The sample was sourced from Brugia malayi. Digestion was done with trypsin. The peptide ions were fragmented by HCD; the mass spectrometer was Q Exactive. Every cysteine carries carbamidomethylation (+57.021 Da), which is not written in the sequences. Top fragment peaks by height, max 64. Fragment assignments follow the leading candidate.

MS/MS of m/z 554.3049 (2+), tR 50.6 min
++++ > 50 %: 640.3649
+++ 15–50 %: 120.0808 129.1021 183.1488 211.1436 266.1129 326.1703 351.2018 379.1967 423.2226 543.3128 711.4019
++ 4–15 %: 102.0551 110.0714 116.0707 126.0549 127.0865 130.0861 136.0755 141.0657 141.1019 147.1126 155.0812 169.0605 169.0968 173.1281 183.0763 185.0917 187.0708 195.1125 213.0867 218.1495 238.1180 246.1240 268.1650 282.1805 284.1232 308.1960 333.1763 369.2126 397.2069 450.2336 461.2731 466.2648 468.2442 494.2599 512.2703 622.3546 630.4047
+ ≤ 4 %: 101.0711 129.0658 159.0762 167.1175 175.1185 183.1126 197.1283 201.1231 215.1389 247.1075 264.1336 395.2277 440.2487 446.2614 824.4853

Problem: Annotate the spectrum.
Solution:
- y1 +K, 147.1126
- y2 +A, 218.1495
- y3 +D, 333.1763
- y4 +L, 446.2614
- y5 +P, 543.3128
- y6 +P, 640.3649
- y7 +A, 711.4019
- y8 +L, 824.4853
- y9^2 +P, 461.2731
- b2 +EG, 187.0708
- b3 +P, 284.1232
- b4 +L, 397.2069
- b5 +A, 468.2442
- y1-H2O, 129.1021
- y1-NH3, 130.0861
- y2-NH3, 201.1231
- y6-H2O, 622.3546
- b2-H2O, 169.0605
- b3-H2O, 266.1129
- b4-H2O, 379.1967
- b5-H2O, 450.2336
- a1, 102.0551
- a2, 159.0762
- a4, 369.2126
- a5, 440.2487
- internal GP-CO, 127.0865
- internal AP-CO, 141.1019
- internal GP, 155.0812
- internal PP-CO, 167.1175
- internal AP, 169.0968
- internal PL-CO, 183.1488
- internal PP, 195.1125
- internal PL, 211.1436
- internal GPL, 268.1650
- internal PLA, 282.1805
- internal PPL, 308.1960
- internal PLD, 326.1703
- internal PPLD, 423.2226
- internal PPLDA, 494.2599

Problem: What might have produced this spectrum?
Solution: {"EGPLAPPLDAK": "high"}

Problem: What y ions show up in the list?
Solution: y1, y2, y3, y4, y5, y6, y7, y8 and y9.

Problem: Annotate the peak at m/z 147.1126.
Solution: Ion y1 is the peak at m/z 147.1126: the last residue (K), charge 1+.